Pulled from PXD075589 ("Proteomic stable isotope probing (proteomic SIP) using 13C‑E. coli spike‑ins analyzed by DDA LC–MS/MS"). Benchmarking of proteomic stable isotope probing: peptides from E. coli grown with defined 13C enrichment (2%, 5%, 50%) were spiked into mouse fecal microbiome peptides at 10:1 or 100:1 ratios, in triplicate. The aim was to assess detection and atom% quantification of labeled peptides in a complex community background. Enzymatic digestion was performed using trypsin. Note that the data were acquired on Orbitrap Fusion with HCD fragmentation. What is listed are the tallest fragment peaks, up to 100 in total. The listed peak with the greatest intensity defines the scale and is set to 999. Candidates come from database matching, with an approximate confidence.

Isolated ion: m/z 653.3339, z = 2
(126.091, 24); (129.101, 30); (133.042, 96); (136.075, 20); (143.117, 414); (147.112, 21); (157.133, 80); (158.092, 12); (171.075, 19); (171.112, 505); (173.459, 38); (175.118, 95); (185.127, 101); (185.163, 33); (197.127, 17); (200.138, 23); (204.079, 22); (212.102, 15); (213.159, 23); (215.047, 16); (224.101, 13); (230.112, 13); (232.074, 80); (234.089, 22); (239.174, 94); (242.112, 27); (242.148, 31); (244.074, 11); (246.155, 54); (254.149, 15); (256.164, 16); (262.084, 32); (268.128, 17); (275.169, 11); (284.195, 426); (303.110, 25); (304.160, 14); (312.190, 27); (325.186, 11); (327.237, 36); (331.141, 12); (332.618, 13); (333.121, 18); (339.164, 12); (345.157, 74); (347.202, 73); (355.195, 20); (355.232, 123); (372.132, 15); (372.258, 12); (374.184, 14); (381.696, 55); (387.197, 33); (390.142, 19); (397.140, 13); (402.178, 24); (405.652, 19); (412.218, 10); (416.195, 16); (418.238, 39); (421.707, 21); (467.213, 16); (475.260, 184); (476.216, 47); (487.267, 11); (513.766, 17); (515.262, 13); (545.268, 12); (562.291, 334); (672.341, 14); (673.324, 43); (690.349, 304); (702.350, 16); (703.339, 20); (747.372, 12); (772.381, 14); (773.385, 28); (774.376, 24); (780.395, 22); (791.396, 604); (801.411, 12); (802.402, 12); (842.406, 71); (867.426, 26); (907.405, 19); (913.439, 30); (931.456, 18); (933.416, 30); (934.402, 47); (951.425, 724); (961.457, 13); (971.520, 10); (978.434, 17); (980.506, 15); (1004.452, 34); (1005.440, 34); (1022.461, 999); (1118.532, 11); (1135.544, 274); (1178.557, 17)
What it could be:
1) AVIAC(cam)TQSGATAR - 99%
Monoisotopic mass: 1304.6507 Da
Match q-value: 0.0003
Precursor neutral mass: 1304.653 Da
Order not shown by the fragments: A1-V2
Ion assignments: 133.042 Imm-C(cam), 143.117 a2, 157.133 int IA-CO, 158.092 y1-NH3, 171.112 b2, 175.118 y1, 185.127 int IA, 185.163 int VI-CO, 204.079 int AC(cam)-CO, 212.102 int TQ-H2O, 213.159 int VI, 230.112 int TQ, 232.074 int AC(cam), 234.089 int C(cam)T-CO, 244.074 int C(cam)T-H2O, 246.155 y2, 262.084 int C(cam)T, 284.195 b3, 327.237 a4, 333.121 int AC(cam)T, 345.157 int IAC(cam), 347.202 y3, 355.232 b4, 372.132 int C(cam)TQ-H2O, 387.197 y8-H2O^2, 390.142 int C(cam)TQ, 418.238 y4, 467.213 y9-H2O^2, 475.260 y5, 476.216 y9^2, 487.267 a5, 515.262 b5, 545.268 y6-NH3, 562.291 y6, 672.341 y7-H2O, 673.324 y7-NH3, 690.349 y7, 773.385 y8-H2O, 774.376 y8-NH3, 791.396 y8, 933.416 y9-H2O, 934.402 y9-NH3, 951.425 y9, 1004.452 y10-H2O, 1005.440 y10-NH3, 1022.461 y10, 1135.544 y11